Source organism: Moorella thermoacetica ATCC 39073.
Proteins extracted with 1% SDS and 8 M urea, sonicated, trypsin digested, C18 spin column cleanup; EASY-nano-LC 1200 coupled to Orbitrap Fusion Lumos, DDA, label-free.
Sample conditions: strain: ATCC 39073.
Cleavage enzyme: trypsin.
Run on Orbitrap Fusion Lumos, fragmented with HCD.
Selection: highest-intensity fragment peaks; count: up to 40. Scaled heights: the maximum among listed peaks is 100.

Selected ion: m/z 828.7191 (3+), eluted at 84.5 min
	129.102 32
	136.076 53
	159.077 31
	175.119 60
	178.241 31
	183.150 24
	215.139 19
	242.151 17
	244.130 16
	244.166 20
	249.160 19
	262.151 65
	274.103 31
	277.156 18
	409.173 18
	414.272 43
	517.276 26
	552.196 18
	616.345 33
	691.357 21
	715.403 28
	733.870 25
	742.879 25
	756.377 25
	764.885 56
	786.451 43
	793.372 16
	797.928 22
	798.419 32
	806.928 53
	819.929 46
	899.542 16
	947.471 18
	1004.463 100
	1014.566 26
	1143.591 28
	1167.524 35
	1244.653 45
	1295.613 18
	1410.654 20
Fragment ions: y8 at 1004.463, y2 at 262.151, y1 at 175.119, imm. Y at 136.076, y9 at 1167.524, b2 at 159.077, y11 at 1410.654, y10 at 1295.613, y16++ at 947.471, y6 at 793.372
Call: TGSDTEGAELIDKYPNWVMDSR
Estimated confidence: 90%
Lower-ranked matches: none close
PTMs: none | Elemental formula: C106H162N28O39S | Calculated monoisotopic mass: 2483.1275 Da | Error: +3.2 ppm | Intensity explained: 33% | Bonds covered: 9 of 21 | Source protein: Ornithine carbamoyltransferase (Moth_1996, Q2RGZ7) | Protein positions: 250-271 | Protein's organism: Moorella thermoacetica | Observed mass: 2483.135 Da